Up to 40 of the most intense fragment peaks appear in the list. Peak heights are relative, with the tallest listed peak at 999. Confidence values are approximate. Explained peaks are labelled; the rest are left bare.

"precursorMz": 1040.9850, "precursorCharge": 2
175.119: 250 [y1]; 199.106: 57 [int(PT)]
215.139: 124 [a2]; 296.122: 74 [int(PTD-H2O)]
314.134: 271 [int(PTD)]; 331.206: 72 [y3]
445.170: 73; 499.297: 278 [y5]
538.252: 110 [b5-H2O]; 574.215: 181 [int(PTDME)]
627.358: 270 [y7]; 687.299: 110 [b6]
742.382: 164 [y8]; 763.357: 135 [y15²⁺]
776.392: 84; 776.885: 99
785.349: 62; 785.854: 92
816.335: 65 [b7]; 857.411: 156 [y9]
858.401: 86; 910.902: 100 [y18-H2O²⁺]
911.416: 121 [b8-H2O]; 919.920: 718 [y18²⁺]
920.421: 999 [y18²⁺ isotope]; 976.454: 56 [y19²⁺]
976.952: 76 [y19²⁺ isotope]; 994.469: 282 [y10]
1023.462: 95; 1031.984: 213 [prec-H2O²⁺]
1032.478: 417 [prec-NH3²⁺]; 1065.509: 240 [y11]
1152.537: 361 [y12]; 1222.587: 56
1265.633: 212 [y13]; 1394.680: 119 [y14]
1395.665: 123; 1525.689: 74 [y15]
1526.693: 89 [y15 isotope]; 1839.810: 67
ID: ELPTDMELSAHDDGAPAGVR (99%)
PTMs: none | Chemical formula: C86H137N25O33S | Mass error: +1.1 ppm | Matched intensity: 88% | Bond coverage: 14 of 19 | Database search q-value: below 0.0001 | Source protein: A-kinase anchor protein 13 (AKAP13, Q12802) | Precursor neutral mass: 2079.955 Da

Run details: Species listed for the study: Homo sapiens and Mus musculus. The protein sample was treated with trypsin for digestion. Instrument | Q Exactive.